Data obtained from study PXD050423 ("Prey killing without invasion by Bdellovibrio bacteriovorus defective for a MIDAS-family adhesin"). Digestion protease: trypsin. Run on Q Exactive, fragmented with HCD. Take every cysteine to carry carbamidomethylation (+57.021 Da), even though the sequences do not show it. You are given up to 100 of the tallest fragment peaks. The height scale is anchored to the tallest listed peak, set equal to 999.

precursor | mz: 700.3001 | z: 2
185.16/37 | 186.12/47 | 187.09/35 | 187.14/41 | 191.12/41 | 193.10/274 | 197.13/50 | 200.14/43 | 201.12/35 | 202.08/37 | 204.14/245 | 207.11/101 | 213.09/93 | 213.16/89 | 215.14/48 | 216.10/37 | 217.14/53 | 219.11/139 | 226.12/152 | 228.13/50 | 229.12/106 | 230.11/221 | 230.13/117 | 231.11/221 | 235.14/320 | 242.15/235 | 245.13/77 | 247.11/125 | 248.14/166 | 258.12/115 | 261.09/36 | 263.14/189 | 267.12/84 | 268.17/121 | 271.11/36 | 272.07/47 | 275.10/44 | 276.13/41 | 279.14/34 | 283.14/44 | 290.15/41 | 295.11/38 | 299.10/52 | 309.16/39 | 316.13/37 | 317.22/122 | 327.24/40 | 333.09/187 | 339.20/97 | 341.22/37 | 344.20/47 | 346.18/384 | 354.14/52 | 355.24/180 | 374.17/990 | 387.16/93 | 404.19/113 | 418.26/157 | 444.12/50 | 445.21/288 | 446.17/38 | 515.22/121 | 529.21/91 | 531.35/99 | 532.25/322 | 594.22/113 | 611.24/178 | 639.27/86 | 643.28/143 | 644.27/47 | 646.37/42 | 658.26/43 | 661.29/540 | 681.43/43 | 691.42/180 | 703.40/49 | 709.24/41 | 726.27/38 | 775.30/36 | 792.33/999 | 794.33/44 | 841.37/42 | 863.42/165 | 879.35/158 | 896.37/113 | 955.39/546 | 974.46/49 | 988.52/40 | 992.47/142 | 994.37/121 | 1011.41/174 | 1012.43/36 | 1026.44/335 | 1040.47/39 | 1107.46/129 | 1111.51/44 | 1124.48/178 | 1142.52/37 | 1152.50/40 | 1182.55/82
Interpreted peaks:
mz,ion
235.14,int YV-28
247.11,a2
261.09,int ME
263.14,int YV
267.12,int YM-28
275.10,b2
290.15,y2
295.11,int YM
346.18,a3
374.17,b3
387.16,y3-17
404.19,y3
445.21,b4
515.22,y4-17
532.25,y4
643.28,y5-18
644.27,y5-17
661.29,y5
775.30,y6-17
792.33,y6
955.39,y7
1026.44,y8
Plausible peptides: {"(pyro)-QYVAYMEQNDR": "firm"}
Mods: cyclisation to pyroglutamate on the N-terminus | Mass error: -1.3 ppm | Bond coverage: 8 of 10 | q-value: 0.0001
Likely co-fragmented peptide: GYWECGDLTLGK, charge 2, m/z 699.82; its peaks: y2 204.14, y3 317.22, y4 418.26, y5 531.35, y6 646.37, y7 703.40, y8 863.42